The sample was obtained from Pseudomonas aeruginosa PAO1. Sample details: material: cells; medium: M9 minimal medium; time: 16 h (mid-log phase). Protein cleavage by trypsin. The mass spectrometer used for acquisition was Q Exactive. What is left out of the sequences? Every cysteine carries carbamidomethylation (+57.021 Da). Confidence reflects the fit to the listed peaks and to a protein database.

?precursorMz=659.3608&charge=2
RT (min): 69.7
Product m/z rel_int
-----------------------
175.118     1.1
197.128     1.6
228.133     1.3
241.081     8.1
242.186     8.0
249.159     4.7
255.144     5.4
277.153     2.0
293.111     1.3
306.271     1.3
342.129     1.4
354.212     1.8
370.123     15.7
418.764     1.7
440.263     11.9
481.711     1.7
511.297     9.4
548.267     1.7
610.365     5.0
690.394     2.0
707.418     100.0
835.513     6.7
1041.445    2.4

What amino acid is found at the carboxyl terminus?
Arginine (R).

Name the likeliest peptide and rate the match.
(-17.03)-QEELKPVAPAPR
Match confidence: confident
Other candidates: none close

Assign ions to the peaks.
175.118	y(1)
197.128	int PV
241.081	b(2)
242.186	int LK
255.144	y(2)-NH3
342.129	a(3)
354.212	y(7)²⁺
370.123	b(3)
440.263	y(4)
511.297	y(5)
610.365	y(6)
690.394	y(7)-NH3
707.418	y(7)
835.513	y(8)